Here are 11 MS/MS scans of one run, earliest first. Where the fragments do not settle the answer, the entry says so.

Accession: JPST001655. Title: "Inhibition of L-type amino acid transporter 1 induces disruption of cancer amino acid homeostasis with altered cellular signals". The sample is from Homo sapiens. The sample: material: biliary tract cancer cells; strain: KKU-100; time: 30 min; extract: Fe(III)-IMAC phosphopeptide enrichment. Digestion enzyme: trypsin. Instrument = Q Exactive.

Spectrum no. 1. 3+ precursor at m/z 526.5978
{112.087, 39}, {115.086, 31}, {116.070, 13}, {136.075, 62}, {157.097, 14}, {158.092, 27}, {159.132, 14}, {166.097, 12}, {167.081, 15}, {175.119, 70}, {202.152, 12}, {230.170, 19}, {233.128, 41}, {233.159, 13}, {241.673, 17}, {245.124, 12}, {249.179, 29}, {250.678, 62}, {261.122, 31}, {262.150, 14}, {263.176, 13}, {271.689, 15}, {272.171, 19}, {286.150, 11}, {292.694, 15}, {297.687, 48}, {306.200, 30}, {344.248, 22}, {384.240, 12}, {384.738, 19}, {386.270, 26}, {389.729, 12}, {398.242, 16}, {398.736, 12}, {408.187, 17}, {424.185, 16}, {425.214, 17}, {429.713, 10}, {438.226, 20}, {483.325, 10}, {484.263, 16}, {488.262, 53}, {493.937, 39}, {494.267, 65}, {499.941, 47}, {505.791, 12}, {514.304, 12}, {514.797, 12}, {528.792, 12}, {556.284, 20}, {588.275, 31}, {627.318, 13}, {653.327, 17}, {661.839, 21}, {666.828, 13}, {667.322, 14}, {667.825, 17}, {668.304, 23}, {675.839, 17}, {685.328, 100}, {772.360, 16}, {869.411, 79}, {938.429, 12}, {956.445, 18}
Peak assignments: {"175.12": "y1 +R", "262.15": "y2 +S", "425.21": "y3 +Y", "588.28": "y4 +Y", "685.33": "y5 +P", "772.36": "y6 +S", "869.41": "y7 +P", "386.27": "b1 +(tmt)-R", "271.69": "b2(2+) +R", "158.09": "y1-17", "245.12": "y2-17", "408.19": "y3-17", "667.32": "y5-18", "668.30": "y5-17", "938.43": "y8-98", "263.18": "b2-17(2+)", "306.20": "b3-98(2+)", "398.24": "b5-98(2+)", "438.23": "b5-18(2+)", "493.94": "precursor-98(3+)", "233.13": "int. PY-28", "261.12": "int. PY", "424.19": "int. PYY", "112.09": "R-17 immonium", "136.08": "Y immonium", "230.17": "whole tag", "494.27": "precursor-98(3+)+i"}
Putative IDs: {"(tmt)-RRS(ph)PSPYYSR": "very high"}
Elemental formula: C63[13C]4H106N20[15N]O21P; Calculated mass: 1576.7714 Da; Share of listed intensity explained: 55%; Cleavages seen: 9 of 9

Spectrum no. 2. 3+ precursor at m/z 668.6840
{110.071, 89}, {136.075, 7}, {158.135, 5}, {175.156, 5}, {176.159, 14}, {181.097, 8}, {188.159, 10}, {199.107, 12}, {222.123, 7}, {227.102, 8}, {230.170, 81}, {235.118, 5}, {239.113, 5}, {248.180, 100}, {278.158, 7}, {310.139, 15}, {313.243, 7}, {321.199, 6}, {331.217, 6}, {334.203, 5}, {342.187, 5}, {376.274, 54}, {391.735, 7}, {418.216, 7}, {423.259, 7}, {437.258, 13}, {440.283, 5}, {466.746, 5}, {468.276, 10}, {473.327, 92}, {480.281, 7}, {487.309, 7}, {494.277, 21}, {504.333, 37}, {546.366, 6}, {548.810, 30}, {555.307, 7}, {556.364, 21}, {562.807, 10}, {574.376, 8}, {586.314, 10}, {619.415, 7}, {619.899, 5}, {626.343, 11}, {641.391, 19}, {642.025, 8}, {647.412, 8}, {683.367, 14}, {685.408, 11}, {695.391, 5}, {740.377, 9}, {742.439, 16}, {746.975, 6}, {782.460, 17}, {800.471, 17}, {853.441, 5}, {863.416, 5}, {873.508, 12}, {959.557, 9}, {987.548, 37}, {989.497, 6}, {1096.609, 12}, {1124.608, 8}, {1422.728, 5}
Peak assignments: {"376.27": "y1 +K(tmt)", "504.33": "y2 +Q", "641.39": "y3 +H", "321.20": "y3(2+)", "742.44": "y4 +T", "331.22": "b1 +(tmt)-T", "468.28": "b2 +H", "555.31": "b3 +S", "278.16": "b3(2+)", "626.34": "b4 +A", "683.37": "b5 +G", "342.19": "b5(2+)", "487.31": "y2-17", "853.44": "b7-98", "440.28": "a2", "110.07": "H immonium", "230.17": "whole tag"}
Putative IDs: {"(tmt)-THSAGTS(ph)PTITHQK(tmt)": "low", "(tmt)-THSAGT(ph)SPTITHQK(tmt)": "very low", "(tmt)-THSAGTSPT(ph)ITHQK(tmt)": "very low"}

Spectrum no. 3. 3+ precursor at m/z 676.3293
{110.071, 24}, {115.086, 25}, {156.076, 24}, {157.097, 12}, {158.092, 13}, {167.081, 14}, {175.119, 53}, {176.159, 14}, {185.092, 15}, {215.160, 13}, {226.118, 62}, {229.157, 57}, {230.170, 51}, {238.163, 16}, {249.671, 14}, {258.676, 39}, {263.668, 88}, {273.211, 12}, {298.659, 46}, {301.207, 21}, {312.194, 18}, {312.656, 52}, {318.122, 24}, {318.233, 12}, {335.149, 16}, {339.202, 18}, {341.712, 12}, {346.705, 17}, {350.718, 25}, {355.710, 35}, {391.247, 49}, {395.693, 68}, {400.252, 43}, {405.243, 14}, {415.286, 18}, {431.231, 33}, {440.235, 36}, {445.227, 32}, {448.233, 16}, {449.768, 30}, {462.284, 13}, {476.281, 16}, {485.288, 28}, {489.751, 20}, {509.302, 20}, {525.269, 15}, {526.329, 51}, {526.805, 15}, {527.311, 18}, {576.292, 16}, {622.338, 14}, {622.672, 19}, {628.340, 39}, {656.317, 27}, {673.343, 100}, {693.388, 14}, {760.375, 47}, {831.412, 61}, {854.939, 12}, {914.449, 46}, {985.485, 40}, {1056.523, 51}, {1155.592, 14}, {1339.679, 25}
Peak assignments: {"175.12": "y1 +R", "335.15": "y2 +C(cam)", "448.23": "y3 +L", "576.29": "y4 +Q", "673.34": "y5 +P", "760.38": "y6 +S", "831.41": "y7 +A", "301.21": "b1 +(tmt)-A", "229.16": "b2(2+) +R", "312.66": "b3(2+) +S(ph)", "489.75": "b7(2+)", "525.27": "b8(2+) +A", "158.09": "y1-17", "318.12": "y2-17", "656.32": "y5-17", "914.45": "y8-64", "985.49": "y9-64", "1056.52": "y10-64", "1155.59": "y11-64", "1339.68": "y13-64", "526.33": "b3-98", "263.67": "b3-98(2+)", "312.19": "b4-98(2+)", "355.71": "b5-98(2+)", "395.69": "b5-18(2+)", "405.24": "b6-98(2+)", "445.23": "b6-18(2+)", "476.28": "b8-98(2+)", "273.21": "a1", "157.10": "int. PS-28", "167.08": "int. PS-18", "185.09": "int. PS", "226.12": "int. PQ", "339.20": "int. PQL", "230.17": "whole tag"}
Putative IDs: {"(tmt)-ARS(ph)PSVAAM(ox)ASPQLC(cam)R": "very high"}
Elemental formula: C77[13C]4H141N25[15N]O28PS2; Calculated mass: 2025.9692 Da; Share of listed intensity explained: 64%; Cleavages seen: 12 of 15

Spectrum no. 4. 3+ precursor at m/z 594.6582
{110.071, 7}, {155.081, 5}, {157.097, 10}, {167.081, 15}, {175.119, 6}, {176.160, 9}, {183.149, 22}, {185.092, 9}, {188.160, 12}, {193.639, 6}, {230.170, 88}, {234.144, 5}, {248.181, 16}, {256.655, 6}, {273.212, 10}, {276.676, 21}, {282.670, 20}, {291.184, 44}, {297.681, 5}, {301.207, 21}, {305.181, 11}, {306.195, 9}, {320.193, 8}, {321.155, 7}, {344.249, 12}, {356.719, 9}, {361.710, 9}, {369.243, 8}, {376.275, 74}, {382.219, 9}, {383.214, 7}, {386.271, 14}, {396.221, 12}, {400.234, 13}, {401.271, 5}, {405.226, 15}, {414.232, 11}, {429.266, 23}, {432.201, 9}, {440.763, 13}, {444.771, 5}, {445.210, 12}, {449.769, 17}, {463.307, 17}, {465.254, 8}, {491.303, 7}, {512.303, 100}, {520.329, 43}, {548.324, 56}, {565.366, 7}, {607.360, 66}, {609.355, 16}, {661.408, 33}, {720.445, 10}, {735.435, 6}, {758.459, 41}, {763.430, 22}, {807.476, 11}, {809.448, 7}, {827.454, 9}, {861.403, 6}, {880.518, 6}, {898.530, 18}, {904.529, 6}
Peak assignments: {"376.28": "y1 +K(tmt)", "491.30": "y2 +D", "548.32": "y3 +G", "661.41": "y4 +L", "758.46": "y5 +P", "429.27": "y6(2+) +V", "386.27": "b1 +(tmt)-R", "193.64": "b1(2+)", "276.68": "b3-98(2+)", "320.19": "b4-98(2+)", "827.45": "b6-98", "414.23": "b6-98(2+)", "230.17": "whole tag"}
Putative IDs: {"(tmt)-RPS(ph)STSVPLGDK(tmt)": "high", "(tmt)-RPSS(ph)TSVPLGDK(tmt)": "very low"}
Elemental formula: C68[13C]8H131N18[15N]2O26P; Calculated mass: 1780.9490 Da; Share of listed intensity explained: 34%; Cleavages seen: 7 of 11

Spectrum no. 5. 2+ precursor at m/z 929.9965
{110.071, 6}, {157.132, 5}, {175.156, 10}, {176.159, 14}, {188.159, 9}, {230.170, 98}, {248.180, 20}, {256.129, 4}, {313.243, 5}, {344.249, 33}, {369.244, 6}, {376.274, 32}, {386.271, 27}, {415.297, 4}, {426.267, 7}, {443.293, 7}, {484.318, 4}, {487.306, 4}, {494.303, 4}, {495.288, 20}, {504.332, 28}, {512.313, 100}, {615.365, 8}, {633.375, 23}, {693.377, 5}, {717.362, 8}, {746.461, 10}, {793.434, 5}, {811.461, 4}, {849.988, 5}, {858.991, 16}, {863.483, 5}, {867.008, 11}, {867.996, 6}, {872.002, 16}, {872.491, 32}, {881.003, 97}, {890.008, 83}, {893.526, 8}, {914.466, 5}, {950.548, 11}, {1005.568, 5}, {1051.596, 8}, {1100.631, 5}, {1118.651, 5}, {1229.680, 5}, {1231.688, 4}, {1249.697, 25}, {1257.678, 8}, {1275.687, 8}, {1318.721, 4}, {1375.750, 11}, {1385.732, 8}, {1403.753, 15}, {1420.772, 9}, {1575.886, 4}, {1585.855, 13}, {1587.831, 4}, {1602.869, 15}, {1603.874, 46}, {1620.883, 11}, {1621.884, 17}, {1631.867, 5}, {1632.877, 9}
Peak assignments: {"376.27": "y1 +K(tmt)", "504.33": "y2 +Q", "633.38": "y3 +E", "746.46": "y4 +I", "893.53": "y5 +F", "950.55": "y6 +G", "1051.60": "y7 +T", "1249.70": "y9 +PT", "386.27": "b1 +(tmt)-R", "443.29": "b2 +G", "487.31": "y2-17", "615.37": "y3-18", "1231.69": "y9-18", "1318.72": "y10-98", "1375.75": "y11-98", "426.27": "b2-17", "512.31": "b3-98", "811.46": "b6-98", "1257.68": "b10-98", "1385.73": "b11-98", "693.38": "b11-98(2+)", "415.30": "a2", "881.00": "precursor-98(2+)", "230.17": "whole tag"}
Putative IDs: {"(tmt)-RGS(ph)PTTGFIEQK(tmt)": "very high"}
Elemental formula: C73[13C]8H134N19[15N]2O26P; Calculated mass: 1857.9756 Da; Share of listed intensity explained: 52%; Cleavages seen: 10 of 11

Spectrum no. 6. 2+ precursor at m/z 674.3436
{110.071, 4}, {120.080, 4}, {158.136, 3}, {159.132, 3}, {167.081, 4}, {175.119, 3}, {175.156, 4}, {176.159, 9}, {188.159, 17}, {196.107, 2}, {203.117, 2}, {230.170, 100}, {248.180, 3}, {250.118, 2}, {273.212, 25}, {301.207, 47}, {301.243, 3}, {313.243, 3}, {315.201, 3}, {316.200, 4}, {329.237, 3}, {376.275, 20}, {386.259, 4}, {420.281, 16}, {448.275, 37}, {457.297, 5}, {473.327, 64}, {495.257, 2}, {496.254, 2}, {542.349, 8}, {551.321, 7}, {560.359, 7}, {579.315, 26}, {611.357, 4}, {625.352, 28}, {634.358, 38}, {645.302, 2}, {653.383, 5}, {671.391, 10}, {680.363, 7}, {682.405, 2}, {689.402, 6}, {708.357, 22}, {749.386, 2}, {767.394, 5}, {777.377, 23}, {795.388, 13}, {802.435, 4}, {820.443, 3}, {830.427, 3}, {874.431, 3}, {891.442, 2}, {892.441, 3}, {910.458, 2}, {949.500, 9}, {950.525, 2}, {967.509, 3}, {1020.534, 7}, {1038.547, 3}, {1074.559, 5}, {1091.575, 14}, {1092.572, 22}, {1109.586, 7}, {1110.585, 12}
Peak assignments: {"376.28": "y1 +K(tmt)", "473.33": "y2 +P", "301.21": "b1 +(tmt)-A", "448.28": "b2 +F", "579.32": "b3 +M", "708.36": "b4 +E", "542.35": "y3-98", "671.39": "y4-98", "802.44": "y5-98", "949.50": "y6-98", "777.38": "b5-98", "874.43": "b6-98", "273.21": "a1", "420.28": "a2", "551.32": "a3", "680.36": "a4", "625.35": "precursor-98(2+)", "120.08": "F immonium", "230.17": "whole tag"}
Putative IDs: {"(tmt)-AFMES(ph)PK(tmt)": "very high"}
Elemental formula: C52[13C]8H97N10[15N]2O18PS; Calculated mass: 1346.6711 Da; Share of listed intensity explained: 64%; Cleavages seen: 6 of 6

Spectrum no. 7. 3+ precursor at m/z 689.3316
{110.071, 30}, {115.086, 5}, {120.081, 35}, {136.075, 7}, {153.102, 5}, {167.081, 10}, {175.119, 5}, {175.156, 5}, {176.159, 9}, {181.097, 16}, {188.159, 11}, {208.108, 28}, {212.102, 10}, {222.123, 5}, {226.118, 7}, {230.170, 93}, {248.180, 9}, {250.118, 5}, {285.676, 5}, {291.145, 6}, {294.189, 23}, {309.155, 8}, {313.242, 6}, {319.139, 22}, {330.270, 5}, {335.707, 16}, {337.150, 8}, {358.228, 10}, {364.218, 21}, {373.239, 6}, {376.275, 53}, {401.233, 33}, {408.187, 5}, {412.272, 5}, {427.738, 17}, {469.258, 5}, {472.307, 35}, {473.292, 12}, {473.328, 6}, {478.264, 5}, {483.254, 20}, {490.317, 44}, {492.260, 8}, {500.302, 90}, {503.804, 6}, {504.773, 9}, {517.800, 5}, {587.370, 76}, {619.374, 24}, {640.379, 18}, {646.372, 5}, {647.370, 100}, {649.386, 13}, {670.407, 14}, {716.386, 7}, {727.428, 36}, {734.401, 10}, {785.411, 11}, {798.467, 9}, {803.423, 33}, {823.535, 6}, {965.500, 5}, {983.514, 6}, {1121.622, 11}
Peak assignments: {"376.28": "y1 +K(tmt)", "490.32": "y2 +N", "587.37": "y3 +P", "294.19": "y3(2+)", "401.23": "b2 +(tmt)-GN", "500.30": "b3 +V", "647.37": "b4 +F", "734.40": "b5 +S", "473.29": "y2-17", "285.68": "y3-17(2+)", "670.41": "y4-98", "335.71": "y4-98(2+)", "727.43": "y5-98", "364.22": "y5-98(2+)", "798.47": "y6-98", "716.39": "b5-18", "803.42": "b6-98", "373.24": "a2", "472.31": "a3", "619.37": "a4", "212.10": "int. PN", "120.08": "F immonium", "230.17": "whole tag"}
Putative IDs: {"(tmt)-GNVFSS(ph)PTAAGT(ph)PNK(tmt)": "high", "(tmt)-GNVFSSPT(ph)AAGT(ph)PNK(tmt)": "very low"}
Elemental formula: C78[13C]8H140N20[15N]2O32P2; Calculated mass: 2064.9688 Da; Share of listed intensity explained: 67%; Cleavages seen: 7 of 14

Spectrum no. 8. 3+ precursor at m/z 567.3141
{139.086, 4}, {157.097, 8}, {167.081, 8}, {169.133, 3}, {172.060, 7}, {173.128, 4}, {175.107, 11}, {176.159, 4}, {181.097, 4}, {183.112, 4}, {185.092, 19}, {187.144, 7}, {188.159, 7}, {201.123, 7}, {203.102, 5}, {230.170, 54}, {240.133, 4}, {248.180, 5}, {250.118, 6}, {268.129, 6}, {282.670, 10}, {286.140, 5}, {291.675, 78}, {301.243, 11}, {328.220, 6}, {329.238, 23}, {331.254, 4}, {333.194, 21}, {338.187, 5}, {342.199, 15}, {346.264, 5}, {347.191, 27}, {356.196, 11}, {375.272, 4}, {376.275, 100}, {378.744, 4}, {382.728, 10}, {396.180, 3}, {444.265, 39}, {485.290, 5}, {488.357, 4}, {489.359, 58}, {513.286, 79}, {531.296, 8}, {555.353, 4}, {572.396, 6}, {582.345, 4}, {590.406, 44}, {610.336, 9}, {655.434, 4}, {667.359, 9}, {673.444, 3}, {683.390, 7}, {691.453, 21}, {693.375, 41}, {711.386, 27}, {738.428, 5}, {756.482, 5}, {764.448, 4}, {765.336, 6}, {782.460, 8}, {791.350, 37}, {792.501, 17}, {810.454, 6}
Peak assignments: {"376.28": "y1 +K(tmt)", "489.36": "y2 +L", "590.41": "y3 +T", "691.45": "y4 +T", "792.50": "y5 +T", "329.24": "b1 +(tmt)-V", "444.27": "b2 +D", "572.40": "y3-18", "673.44": "y4-18", "513.29": "b3-98", "610.34": "b4-98", "711.39": "b5-98", "791.35": "b5-18", "810.45": "b6-98", "301.24": "a1", "173.13": "int. TV-28", "175.11": "int. TT-28", "183.11": "int. TV-18", "185.09": "int. TT-18", "201.12": "int. TV", "203.10": "int. TT", "230.17": "whole tag"}
Putative IDs: {"(tmt)-VDS(ph)PTVTTTLK(tmt)": "high", "(tmt)-VDSPT(ph)VTTTLK(tmt)": "very low"}
Elemental formula: C66[13C]8H129N14[15N]2O26P; Calculated mass: 1698.9211 Da; Share of listed intensity explained: 60%; Cleavages seen: 7 of 10

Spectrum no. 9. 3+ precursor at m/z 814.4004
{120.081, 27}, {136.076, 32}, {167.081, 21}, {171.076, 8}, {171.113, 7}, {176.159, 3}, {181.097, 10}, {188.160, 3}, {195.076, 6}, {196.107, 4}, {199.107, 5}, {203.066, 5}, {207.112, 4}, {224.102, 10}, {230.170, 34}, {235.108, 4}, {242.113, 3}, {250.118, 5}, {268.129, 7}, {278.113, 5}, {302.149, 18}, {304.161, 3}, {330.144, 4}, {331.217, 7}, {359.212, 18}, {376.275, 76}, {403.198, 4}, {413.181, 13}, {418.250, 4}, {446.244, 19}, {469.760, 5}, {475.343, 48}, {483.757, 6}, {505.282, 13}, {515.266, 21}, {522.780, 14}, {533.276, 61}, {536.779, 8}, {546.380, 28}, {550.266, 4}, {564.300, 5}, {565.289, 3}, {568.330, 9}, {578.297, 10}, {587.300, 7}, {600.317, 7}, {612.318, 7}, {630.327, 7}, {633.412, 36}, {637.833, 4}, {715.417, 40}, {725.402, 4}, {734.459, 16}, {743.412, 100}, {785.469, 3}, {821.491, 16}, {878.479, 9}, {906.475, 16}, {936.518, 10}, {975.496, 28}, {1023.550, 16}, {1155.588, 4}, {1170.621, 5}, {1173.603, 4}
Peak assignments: {"376.28": "y1 +K(tmt)", "475.34": "y2 +V", "546.38": "y3 +A", "633.41": "y4 +S", "734.46": "y5 +T", "821.49": "y6 +S", "936.52": "y7 +D", "1023.55": "y8 +S", "1170.62": "y9 +F", "359.21": "b1 +(tmt)-E", "446.24": "b2 +S", "533.28": "b3 +S", "630.33": "b4 +P", "743.41": "b5 +L", "906.48": "b6 +Y", "515.27": "b3-18", "612.32": "b4-18", "725.40": "b5-18", "975.50": "b7-98", "1173.60": "b9-98", "331.22": "a1", "418.25": "a2", "505.28": "a3", "715.42": "a5", "878.48": "a6", "171.11": "int. AV", "181.10": "int. PT-18", "199.11": "int. PT", "203.07": "int. SD", "207.11": "int. FS-28", "235.11": "int. FS", "120.08": "F immonium", "136.08": "Y immonium", "230.17": "whole tag"}
Putative IDs: {"(tmt)-ESSPLYS(ph)PTFSDSTSAVK(tmt)": "very high"}
Elemental formula: C99[13C]8H168N21[15N]2O39P; Calculated mass: 2440.1816 Da; Share of listed intensity explained: 78%; Cleavages seen: 15 of 17

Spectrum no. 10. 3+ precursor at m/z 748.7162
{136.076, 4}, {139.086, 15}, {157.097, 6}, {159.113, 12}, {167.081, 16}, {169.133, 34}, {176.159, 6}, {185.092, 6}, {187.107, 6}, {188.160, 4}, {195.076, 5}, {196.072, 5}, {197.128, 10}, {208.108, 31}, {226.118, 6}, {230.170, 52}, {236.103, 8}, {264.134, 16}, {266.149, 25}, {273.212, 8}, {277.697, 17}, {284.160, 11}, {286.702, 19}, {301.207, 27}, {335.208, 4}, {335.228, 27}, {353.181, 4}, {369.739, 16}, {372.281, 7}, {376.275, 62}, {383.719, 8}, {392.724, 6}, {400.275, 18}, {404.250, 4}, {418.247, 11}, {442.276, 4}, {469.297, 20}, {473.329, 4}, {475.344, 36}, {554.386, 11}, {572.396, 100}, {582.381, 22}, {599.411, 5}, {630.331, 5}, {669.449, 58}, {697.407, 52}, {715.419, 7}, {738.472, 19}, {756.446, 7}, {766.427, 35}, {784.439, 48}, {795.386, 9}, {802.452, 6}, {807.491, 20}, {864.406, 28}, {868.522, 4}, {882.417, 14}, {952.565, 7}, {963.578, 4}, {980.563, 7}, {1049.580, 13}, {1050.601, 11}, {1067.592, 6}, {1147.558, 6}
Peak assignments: {"376.28": "y1 +K(tmt)", "475.34": "y2 +V", "572.40": "y3 +P", "286.70": "y3(2+)", "669.45": "y4 +P", "335.23": "y4(2+)", "301.21": "b1 +(tmt)-A", "400.28": "b2 +V", "795.39": "b5 +S(ph)LD", "882.42": "b6 +S", "554.39": "y3-18", "738.47": "y5-98", "369.74": "y5-98(2+)", "469.30": "b3-98", "582.38": "b4-98", "697.41": "b5-98", "784.44": "b6-98", "864.41": "b6-18", "980.56": "b8-98", "1067.59": "b9-98", "1147.56": "b9-18", "273.21": "a1", "372.28": "a2", "157.10": "int. VG", "159.11": "int. VS-28", "167.08": "int. SP-18", "169.13": "int. PV-28", "185.09": "int. SP", "187.11": "int. VS", "197.13": "int. PV", "266.15": "int. SPV-18", "284.16": "int. SPV", "230.17": "whole tag"}
Putative IDs: {"(tmt)-AVS(ph)LDSPVSVGSS(ph)PPVK(tmt)": "very high"}
Elemental formula: C87[13C]8H162N20[15N]2O35P2; Calculated mass: 2243.1257 Da; Share of listed intensity explained: 74%; Cleavages seen: 8 of 16

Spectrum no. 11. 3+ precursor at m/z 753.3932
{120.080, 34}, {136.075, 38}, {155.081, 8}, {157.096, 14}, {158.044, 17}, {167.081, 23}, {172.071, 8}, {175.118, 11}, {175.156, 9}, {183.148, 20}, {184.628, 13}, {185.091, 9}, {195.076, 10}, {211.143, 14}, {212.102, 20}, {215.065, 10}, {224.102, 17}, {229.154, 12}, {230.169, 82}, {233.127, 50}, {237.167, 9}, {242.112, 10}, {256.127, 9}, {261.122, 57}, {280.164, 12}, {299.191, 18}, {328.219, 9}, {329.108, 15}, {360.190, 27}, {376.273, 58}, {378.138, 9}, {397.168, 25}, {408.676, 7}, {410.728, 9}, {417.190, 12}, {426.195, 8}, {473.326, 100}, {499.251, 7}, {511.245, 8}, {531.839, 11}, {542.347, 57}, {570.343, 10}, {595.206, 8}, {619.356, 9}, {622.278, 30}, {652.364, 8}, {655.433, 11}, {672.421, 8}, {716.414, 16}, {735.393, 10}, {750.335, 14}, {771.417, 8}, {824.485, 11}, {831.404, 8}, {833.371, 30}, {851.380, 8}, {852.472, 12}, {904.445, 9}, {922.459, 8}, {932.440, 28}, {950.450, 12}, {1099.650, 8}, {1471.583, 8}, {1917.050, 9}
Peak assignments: {"376.27": "y1 +K(tmt)", "473.33": "y2 +P", "237.17": "y2(2+)", "397.17": "b1 +(tmt)-S(ph)", "622.28": "b3 +PQ", "750.34": "b4 +Q", "851.38": "b5 +T", "950.45": "b6 +V", "542.35": "y3-98", "655.43": "y4-98", "735.39": "y4-18", "328.22": "y4-98(2+)", "652.36": "b4-98", "833.37": "b5-18", "852.47": "b6-98", "932.44": "b6-18", "922.46": "a6", "360.19": "int. VPY", "378.14": "int. PLS(ph)", "136.08": "Y immonium", "230.17": "whole tag"}
Putative IDs: {"(tmt)-S(ph)PQQTVPYVVPLS(ph)PK(tmt)": "very high"}
Elemental formula: C92[13C]8H164N20[15N]2O32P2; Calculated mass: 2257.1566 Da; Share of listed intensity explained: 50%; Cleavages seen: 7 of 14